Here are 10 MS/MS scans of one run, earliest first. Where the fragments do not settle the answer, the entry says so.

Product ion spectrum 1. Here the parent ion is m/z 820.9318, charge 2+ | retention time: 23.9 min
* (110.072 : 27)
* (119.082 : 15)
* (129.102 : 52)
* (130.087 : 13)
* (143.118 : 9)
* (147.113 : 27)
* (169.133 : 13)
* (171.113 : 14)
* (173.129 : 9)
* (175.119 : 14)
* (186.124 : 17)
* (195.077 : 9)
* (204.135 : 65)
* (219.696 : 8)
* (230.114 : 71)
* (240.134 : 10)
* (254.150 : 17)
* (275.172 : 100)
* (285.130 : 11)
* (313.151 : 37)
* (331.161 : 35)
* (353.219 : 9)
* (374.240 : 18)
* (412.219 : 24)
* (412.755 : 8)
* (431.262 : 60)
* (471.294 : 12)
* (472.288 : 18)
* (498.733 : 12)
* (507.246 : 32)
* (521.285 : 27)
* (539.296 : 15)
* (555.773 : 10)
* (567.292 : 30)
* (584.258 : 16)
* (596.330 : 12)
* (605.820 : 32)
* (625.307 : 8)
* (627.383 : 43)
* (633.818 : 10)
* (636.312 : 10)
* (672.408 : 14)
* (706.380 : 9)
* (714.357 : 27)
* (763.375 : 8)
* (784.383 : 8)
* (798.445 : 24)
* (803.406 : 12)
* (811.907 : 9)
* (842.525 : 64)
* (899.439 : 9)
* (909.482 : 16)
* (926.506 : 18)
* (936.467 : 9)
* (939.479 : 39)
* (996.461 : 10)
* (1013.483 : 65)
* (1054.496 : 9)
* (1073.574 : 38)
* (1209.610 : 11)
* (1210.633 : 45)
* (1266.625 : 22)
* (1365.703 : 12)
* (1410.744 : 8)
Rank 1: TQTVHFQGNPVGVAGK as its M+1 isotope
Match confidence: almost certain, 99%
Other candidates: n/a
Calculated monoisotopic mass: 1638.8478 Da
Residues whose order the peaks leave open: T1-Q2
Peak labels: 275.172 is y3; 230.114 is b2; 204.135 is y2; 1013.483 is b9; 431.262 is y5; 129.102 is y1-H2O; 1210.633 is y12; 627.383 is y7; 1073.574 is y11; 313.151 is b3-H2O; 331.161 is b3; 605.820 is y12^2; 507.246 is b9^2; 567.292 is b5; 110.072 is imm(H); 147.113 is y1; 714.357 is b6; 412.219 is b4-H2O; 798.445 is y9; 1266.625 is b12; 926.506 is y10; 374.240 is y4; 186.124 is y2-H2O; 254.150 is internal PVG; 909.482 is y10-NH3; 539.296 is a5; 171.113 is internal VA; 130.087 is y1-NH3; 1365.703 is b13; 498.733 is b9-NH3^2; 1209.610 is b11; 633.818 is b12^2; 555.773 is b10^2; 996.461 is b9-NH3; 899.439 is b8; 353.219 is internal PVGV; 143.118 is internal VA-CO; 1410.744 is y14; 625.307 is b12-NH3^2

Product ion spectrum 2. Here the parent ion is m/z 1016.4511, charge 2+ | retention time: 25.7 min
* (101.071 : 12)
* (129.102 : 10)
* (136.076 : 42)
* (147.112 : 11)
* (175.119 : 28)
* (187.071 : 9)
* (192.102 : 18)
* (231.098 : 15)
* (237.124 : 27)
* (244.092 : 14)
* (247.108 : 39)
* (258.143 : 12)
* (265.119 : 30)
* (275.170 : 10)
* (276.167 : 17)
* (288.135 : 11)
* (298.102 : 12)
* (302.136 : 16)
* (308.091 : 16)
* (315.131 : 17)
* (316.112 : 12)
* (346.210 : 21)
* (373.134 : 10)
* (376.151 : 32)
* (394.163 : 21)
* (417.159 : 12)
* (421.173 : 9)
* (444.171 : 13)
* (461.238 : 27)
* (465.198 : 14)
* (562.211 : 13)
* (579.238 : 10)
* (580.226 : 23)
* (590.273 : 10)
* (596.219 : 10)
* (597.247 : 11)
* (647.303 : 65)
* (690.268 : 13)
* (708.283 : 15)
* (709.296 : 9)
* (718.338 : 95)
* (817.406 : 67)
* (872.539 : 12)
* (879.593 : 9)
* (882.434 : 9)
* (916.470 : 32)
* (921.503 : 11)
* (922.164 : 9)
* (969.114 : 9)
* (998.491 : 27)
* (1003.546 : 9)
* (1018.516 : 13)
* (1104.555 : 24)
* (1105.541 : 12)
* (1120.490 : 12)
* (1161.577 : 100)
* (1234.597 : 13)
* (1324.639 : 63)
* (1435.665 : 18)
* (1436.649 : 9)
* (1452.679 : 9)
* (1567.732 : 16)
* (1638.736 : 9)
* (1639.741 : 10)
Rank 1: YTEADQYGSTVVAGEDAQK
Match confidence: highly likely, 90%
Other candidates: n/a
Calculated monoisotopic mass: 2030.9069 Da
Mass error: -9.5 ppm
Residues whose order the peaks leave open: Y1-T2, S9-T10
Peak labels: 1161.577 is y12; 718.338 is y7; 817.406 is y8; 647.303 is y6; 1324.639 is y13; 136.076 is imm(Y); 247.108 is b2-H2O; 376.151 is b3-H2O; 916.470 is y9; 265.119 is b2; 237.124 is a2; 461.238 is y4; 1104.555 is y11; 580.226 is b5; 346.210 is y3; 394.163 is b3; 1435.665 is y14-NH3; 315.131 is internal ADQ; 302.136 is internal TEA; 1567.732 is y15; 231.098 is internal TE; 708.283 is b6; 465.198 is b4; 244.092 is internal DQ; 690.268 is b6-H2O; 444.171 is internal EADQ; 562.211 is b5-H2O; 417.159 is internal TEAD; 298.102 is internal EAD-H2O; 258.143 is y2-NH3; 101.071 is imm(Q); 316.112 is internal EAD; 147.112 is y1; 590.273 is y5; 275.170 is y2; 373.134 is internal AGED; 129.102 is y1-H2O; 1639.741 is y16 iso1; 1452.679 is y14; 187.071 is internal AD; 1638.736 is y16

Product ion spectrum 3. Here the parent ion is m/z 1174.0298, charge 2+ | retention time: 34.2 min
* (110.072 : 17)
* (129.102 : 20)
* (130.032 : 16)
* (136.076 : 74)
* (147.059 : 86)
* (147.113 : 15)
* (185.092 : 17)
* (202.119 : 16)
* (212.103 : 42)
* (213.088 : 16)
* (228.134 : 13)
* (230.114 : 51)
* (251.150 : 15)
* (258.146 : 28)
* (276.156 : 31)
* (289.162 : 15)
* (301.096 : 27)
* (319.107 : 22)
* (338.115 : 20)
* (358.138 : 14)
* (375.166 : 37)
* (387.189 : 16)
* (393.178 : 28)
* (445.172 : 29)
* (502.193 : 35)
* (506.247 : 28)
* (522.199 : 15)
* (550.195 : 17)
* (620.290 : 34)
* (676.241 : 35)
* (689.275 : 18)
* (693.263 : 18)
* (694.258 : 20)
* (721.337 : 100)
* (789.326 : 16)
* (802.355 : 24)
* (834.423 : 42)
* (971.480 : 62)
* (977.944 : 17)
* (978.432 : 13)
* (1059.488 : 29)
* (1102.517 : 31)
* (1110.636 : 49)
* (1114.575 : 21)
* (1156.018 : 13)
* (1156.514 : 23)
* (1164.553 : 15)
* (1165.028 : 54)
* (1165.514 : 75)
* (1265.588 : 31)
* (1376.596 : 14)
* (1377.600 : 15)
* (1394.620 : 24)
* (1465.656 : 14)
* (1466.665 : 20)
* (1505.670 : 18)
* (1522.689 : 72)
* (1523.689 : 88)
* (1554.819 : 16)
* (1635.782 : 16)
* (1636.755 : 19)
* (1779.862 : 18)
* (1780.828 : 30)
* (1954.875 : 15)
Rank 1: QTYC(pam)GSIGAEYMHITNTEEK as its M+1 isotope
Match confidence: almost certain, 99%
Other candidates: n/a
Calculated monoisotopic mass: 2345.0304 Da
Residues whose order the peaks leave open: Q1-T2, C4-S6, T17-E18
Peak labels: 721.337 is y6; 1523.689 is y13 iso1; 136.076 is imm(Y); 1522.689 is y13; 971.480 is y8; 230.114 is b2; 212.103 is b2-H2O; 834.423 is y7; 375.166 is b3-H2O; 620.290 is y5; 276.156 is y2; 1102.517 is y9; 1265.588 is y10; 393.178 is b3; 258.146 is y2-H2O; 506.247 is y4; 301.096 is internal C(pam)GS-H2O; 1394.620 is y11; 319.107 is internal C(pam)GS; 129.102 is y1-H2O; 694.258 is b6-NH3; 1466.665 is y12 iso1; 338.115 is internal YC(pam); 1505.670 is y13-NH3; 693.263 is b6-H2O; 110.072 is imm(H); 550.195 is b4-NH3; 1635.782 is y14; 387.189 is y3-H2O; 213.088 is b2-NH3; 202.119 is a2; 1377.600 is y11-NH3; 251.150 is internal HI; 147.113 is y1; 1465.656 is y12

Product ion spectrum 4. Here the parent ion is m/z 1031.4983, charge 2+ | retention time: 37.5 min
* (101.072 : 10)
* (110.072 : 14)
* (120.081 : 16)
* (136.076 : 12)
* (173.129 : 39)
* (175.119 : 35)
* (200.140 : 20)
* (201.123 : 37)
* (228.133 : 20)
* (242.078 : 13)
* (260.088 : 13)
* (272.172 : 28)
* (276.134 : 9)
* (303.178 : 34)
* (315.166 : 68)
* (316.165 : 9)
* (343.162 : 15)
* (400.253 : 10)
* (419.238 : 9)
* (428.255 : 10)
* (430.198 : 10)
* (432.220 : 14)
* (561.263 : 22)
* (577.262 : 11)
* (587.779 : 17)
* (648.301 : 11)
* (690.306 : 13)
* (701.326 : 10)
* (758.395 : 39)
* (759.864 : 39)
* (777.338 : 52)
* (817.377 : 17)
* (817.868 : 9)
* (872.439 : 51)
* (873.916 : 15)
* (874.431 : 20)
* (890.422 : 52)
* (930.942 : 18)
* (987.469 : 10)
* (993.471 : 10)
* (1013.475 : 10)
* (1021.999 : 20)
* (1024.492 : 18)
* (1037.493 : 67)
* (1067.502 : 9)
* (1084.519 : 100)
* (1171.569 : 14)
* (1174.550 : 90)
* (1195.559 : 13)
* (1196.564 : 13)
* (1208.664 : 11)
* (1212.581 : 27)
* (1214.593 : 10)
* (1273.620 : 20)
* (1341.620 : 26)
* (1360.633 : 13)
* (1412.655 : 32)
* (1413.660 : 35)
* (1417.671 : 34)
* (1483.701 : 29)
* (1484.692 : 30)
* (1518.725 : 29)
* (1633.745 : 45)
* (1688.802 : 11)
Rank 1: SLNIDTGSVHFLSEEEQR as its M+1 isotope
Match confidence: almost certain, 99%
Other candidates: n/a
Calculated monoisotopic mass: 2059.9811 Da
Residues whose order the peaks leave open: S1-L2, G7-S8
Peak labels: 1174.550 is y9; 315.166 is b3; 1037.493 is y8; 777.338 is y6; 890.422 is y7; 1633.745 is y14; 173.129 is a2; 759.864 is y13^2; 201.123 is b2; 175.119 is y1; 303.178 is y2; 1417.671 is y12; 1484.692 is b14-NH3 iso1; 1518.725 is y13; 1483.701 is b14-NH3; 561.263 is y4; 200.140 is internal LN-CO; 228.133 is internal LN; 1273.620 is y10; 1021.999 is precursor-H2O^2; 930.942 is y16^2; 587.779 is y9^2; 817.377 is y14^2; 120.081 is imm(F); 873.916 is y15^2; 343.162 is internal NID; 1171.569 is b11; 110.072 is imm(H); 432.220 is y3; 690.306 is y5; 101.072 is imm(Q); 428.255 is b4; 400.253 is a4

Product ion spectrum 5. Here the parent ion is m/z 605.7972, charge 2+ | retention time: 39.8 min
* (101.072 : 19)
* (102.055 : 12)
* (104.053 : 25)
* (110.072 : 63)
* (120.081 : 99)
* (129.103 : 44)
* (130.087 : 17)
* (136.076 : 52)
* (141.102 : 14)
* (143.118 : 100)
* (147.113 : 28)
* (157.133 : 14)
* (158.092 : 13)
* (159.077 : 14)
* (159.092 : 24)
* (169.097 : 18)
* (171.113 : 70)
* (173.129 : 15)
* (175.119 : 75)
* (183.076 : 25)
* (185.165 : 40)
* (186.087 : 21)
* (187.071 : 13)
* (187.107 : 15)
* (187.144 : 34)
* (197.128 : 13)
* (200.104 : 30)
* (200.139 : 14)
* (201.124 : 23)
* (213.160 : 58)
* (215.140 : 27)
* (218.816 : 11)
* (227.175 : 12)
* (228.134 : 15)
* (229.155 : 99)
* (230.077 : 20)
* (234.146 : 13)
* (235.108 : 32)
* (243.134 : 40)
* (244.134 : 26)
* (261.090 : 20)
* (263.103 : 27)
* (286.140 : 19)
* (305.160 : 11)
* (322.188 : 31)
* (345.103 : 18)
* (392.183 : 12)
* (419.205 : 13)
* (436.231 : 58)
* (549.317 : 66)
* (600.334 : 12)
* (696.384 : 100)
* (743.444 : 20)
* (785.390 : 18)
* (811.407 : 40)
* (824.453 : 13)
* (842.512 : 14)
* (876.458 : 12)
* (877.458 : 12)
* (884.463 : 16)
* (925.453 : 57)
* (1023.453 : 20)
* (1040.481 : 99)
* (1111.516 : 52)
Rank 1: VADNDFLNFR
Match confidence: almost certain, 99%
Other candidates: n/a
Calculated monoisotopic mass: 1209.5778 Da
Mass error: +1.7 ppm
Residues whose order the peaks leave open: none
Peak labels: 696.384 is y5; 143.118 is a2; 120.081 is imm(F); 1040.481 is y8; 175.119 is y1; 171.113 is b2; 549.317 is y4; 436.231 is y3; 925.453 is y7; 1111.516 is y9; 811.407 is y6; 235.108 is internal DF-CO; 322.188 is y2; 263.103 is internal DF; 1023.453 is y8-NH3; 230.077 is internal DN; 286.140 is b3; 345.103 is internal DND; 228.134 is internal LN; 200.139 is internal LN-CO; 159.077 is internal AD-CO; 187.071 is internal AD; 158.092 is y1-NH3; 419.205 is y3-NH3; 305.160 is y2-NH3

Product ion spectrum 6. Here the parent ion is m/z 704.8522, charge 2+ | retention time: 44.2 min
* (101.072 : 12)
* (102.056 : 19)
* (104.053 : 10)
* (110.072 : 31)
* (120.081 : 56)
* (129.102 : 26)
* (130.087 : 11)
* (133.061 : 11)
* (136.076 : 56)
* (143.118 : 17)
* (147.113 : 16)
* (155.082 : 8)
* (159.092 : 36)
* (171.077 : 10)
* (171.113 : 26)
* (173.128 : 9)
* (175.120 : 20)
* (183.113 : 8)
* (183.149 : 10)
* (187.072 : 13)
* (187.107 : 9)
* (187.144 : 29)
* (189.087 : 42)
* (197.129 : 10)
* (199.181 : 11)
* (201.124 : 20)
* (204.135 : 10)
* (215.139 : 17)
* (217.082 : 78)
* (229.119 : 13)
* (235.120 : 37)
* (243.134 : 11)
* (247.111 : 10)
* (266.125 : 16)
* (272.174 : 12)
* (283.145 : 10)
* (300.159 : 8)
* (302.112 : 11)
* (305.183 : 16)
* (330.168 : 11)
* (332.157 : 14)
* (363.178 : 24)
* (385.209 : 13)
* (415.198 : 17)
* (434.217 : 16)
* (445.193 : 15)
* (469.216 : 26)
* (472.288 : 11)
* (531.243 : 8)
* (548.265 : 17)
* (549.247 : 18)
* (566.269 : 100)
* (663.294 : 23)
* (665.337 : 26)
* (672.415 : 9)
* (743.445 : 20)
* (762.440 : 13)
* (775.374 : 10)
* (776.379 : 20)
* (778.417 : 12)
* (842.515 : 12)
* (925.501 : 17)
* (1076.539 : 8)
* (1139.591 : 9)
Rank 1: SELDWLVPHQAN
Match confidence: almost certain, 99%
Other candidates: n/a
Calculated monoisotopic mass: 1407.6783 Da
Mass error: +8.2 ppm
Residues whose order the peaks leave open: S1-E2, Q10-A11
Peak labels: 566.269 is y5; 217.082 is b2; 189.087 is a2; 159.092 is imm(W); 110.072 is imm(H); 665.337 is y6; 469.216 is y4; 363.178 is internal PHQ; 102.056 is imm(E); 549.247 is y5-NH3; 415.198 is internal LDW; 434.217 is internal PHQA; 445.193 is b4; 332.157 is y3; 187.072 is y2-NH3; 778.417 is y7; 101.072 is imm(Q); 330.168 is b3; 133.061 is y1

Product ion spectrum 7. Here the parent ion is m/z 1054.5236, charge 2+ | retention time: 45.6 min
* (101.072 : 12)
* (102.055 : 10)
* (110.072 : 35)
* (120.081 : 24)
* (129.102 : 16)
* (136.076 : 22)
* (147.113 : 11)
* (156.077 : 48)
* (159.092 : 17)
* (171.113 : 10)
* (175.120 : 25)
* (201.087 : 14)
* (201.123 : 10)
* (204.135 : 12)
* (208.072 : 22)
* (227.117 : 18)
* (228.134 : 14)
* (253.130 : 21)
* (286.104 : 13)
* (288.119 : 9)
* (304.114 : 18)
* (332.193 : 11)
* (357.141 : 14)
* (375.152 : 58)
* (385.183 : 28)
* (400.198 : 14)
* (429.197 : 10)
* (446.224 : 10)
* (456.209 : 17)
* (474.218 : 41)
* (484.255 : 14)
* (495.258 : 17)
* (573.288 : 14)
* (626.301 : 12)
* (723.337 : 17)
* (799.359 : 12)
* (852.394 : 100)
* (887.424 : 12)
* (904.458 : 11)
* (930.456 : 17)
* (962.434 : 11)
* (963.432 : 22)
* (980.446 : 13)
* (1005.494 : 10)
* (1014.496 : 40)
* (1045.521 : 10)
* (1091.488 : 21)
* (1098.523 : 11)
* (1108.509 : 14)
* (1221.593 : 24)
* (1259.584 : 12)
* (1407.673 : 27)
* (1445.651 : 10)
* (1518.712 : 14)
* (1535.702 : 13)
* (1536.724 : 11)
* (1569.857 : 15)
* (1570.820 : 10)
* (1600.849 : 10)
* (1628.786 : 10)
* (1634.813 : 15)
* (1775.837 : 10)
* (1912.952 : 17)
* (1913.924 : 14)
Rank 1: SSEAVVQWLQQPEMYQGK
Match confidence: highly likely, 90%
Other candidates: n/a
Calculated monoisotopic mass: 2107.0044 Da
Mass error: +13.4 ppm
Residues whose order the peaks leave open: S1-E3, P12-E13
Peak labels: 852.394 is y7; 375.152 is b4; 474.218 is b5; 1407.673 is y11; 1221.593 is y10; 136.076 is imm(Y); 963.432 is y8-NH3; 1091.488 is y9-NH3; 304.114 is b3; 495.258 is y4; 159.092 is imm(W); 456.209 is b5-H2O; 129.102 is y1-H2O; 1634.813 is y13; 1518.712 is y12-NH3; 357.141 is b4-H2O; 228.134 is internal VQ; 573.288 is b6; 201.087 is internal EA; 1108.509 is y9; 980.446 is y8; 286.104 is b3-H2O; 204.135 is y2; 101.072 is imm(Q); 626.301 is y5; 887.424 is b8; 332.193 is y3; 147.113 is y1; 962.434 is y8-H2O; 171.113 is internal AV; 446.224 is a5; 102.055 is imm(E); 288.119 is internal SEA

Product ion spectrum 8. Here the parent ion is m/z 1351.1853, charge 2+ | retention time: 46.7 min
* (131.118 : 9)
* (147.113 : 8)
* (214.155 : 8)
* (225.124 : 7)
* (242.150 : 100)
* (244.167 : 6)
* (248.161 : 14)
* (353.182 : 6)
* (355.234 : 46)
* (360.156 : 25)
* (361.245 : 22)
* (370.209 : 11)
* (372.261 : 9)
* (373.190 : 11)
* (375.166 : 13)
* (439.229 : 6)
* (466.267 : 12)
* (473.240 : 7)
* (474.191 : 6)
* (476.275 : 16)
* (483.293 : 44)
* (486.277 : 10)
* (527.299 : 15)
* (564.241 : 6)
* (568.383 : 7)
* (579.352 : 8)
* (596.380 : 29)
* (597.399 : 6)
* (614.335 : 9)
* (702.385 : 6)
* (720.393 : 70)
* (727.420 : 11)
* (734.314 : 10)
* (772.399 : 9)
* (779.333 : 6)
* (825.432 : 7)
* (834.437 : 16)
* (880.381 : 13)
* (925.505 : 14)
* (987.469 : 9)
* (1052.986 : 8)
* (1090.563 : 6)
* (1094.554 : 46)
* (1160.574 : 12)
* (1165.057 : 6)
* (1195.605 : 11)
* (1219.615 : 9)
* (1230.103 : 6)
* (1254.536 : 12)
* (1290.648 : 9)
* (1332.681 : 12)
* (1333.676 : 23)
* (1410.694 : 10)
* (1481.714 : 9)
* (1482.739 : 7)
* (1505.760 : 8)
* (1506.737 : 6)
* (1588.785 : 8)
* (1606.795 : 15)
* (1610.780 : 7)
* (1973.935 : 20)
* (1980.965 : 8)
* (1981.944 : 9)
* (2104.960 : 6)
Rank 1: LQIQIMPEHEASQTPYNPFDLTK as its M+1 isotope
Match confidence: highly likely, 90%
Other candidates: n/a
Calculated monoisotopic mass: 2699.3265 Da
Residues whose order the peaks leave open: L1-Q2, P7-H9, S12-Q13, P15-Y16, P18-F19
Peak labels: 242.150 is b2; 720.393 is y6; 1094.554 is y9; 355.234 is b3; 483.293 is b4; 596.380 is b5; 360.156 is internal PFD; 361.245 is y3; 1973.935 is y17; 476.275 is y4; 834.437 is y7; 1606.795 is b14; 248.161 is y2; 375.166 is internal PYN; 466.267 is b4-NH3; 1195.605 is y10; 727.420 is b6; 370.209 is internal QIQ; 373.190 is internal QIM; 486.277 is internal IQIM; 734.314 is internal PYNPFD; 1410.694 is y12; 1219.615 is b10; 1290.648 is b11; 1481.714 is y13; 987.469 is y17^2; 1505.760 is b13; 1980.965 is b17; 1588.785 is b14-H2O; 147.113 is y1; 214.155 is a2; 1052.986 is y18^2; 579.352 is b5-NH3; 225.124 is b2-NH3; 473.240 is internal PFDL; 1610.780 is y14; 568.383 is a5; 564.241 is internal PEHEA; 2104.960 is y18; 1090.563 is b9; 1230.103 is y21^2; 702.385 is y6-H2O; 1165.057 is y20-NH3^2

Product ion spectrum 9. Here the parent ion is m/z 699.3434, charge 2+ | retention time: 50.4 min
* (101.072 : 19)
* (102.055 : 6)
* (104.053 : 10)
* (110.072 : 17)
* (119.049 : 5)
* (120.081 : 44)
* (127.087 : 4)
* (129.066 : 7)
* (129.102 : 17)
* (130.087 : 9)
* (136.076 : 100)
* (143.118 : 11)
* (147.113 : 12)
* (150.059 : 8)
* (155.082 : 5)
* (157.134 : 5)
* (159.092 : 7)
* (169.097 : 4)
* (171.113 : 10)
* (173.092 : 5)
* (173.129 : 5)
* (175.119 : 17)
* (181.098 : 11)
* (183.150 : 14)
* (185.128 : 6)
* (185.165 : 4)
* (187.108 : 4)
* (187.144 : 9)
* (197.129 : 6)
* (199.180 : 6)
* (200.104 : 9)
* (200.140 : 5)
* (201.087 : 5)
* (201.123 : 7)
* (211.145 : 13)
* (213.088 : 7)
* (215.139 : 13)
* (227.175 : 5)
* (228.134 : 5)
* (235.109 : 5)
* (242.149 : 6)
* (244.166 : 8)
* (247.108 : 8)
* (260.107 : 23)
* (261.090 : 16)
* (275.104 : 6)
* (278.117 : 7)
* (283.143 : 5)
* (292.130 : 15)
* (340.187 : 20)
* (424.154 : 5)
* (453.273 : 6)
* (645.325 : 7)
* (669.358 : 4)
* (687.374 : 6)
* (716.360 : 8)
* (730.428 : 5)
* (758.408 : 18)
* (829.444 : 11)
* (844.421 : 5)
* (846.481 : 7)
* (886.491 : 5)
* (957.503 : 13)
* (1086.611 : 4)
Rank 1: LPLESFAAQYQM
Match confidence: almost certain, 99%
Other candidates: n/a
Calculated monoisotopic mass: 1396.6697 Da
Mass error: +1.8 ppm
Residues whose order the peaks leave open: L1-P2, L3-E4, S5-F6
Peak labels: 136.076 is imm(Y); 120.081 is imm(F); 260.107 is y2-H2O; 340.187 is internal PLE; 101.072 is imm(Q); 758.408 is b7; 261.090 is y2-NH3; 292.130 is internal QY; 183.150 is a2; 211.145 is b2; 957.503 is b9; 829.444 is b8; 104.053 is imm(M); 200.104 is internal AQ; 150.059 is y1; 645.325 is internal PLESFA; 278.117 is y2; 453.273 is b4; 102.055 is imm(E); 687.374 is b6; 235.109 is internal SF; 424.154 is y3-NH3; 669.358 is b6-H2O

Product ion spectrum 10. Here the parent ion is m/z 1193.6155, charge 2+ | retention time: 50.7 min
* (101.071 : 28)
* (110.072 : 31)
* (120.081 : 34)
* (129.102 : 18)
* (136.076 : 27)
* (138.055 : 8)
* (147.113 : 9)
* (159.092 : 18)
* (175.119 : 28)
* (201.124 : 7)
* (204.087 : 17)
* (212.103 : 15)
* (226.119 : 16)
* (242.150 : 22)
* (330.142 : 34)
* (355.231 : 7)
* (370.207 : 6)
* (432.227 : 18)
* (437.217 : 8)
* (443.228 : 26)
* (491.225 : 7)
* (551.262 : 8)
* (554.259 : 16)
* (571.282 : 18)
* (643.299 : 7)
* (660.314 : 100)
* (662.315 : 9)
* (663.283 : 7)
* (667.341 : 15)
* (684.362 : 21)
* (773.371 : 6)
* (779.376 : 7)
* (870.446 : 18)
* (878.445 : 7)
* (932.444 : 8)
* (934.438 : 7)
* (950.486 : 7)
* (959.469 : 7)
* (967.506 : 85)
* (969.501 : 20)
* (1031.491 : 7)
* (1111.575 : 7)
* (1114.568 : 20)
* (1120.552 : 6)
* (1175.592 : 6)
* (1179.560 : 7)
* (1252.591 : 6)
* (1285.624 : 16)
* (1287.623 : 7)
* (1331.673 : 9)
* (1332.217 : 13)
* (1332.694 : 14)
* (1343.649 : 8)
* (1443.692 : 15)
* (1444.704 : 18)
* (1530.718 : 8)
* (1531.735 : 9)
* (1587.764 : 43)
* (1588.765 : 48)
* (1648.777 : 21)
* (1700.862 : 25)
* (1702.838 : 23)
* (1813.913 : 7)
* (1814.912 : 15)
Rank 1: SNQLQILGSGTGNFPPIPEMQR as its M+2 isotope
Match confidence: about even, 50%
Other candidates: SNQLQILGSGTGNFPPLPEMQR as its M+2 isotope - about even, 50%
Leucine and isoleucine cannot be told apart here.
Peak labels (top candidate): 660.314 is y5; 967.506 is y8; 1588.765 is y15 iso1; 1587.764 is y15; 120.081 is imm(F); 330.142 is b3; 175.119 is y1; 101.071 is imm(Q); 443.228 is b4; 1700.862 is y16; 242.150 is internal QL; 684.362 is b6; 1114.568 is y9; 870.446 is y7; 571.282 is b5; 1444.704 is y13 iso1; 554.259 is b5-NH3; 1285.624 is y11; 1443.692 is y13; 667.341 is b6-NH3; 1814.912 is y17 iso1; 1530.718 is y14; 1813.913 is y17; 643.299 is y5-NH3; 355.231 is internal LQI; 950.486 is y8-NH3; 370.207 is internal QLQ

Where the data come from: enzyme=trypsin. Instrument used: Q Exactive.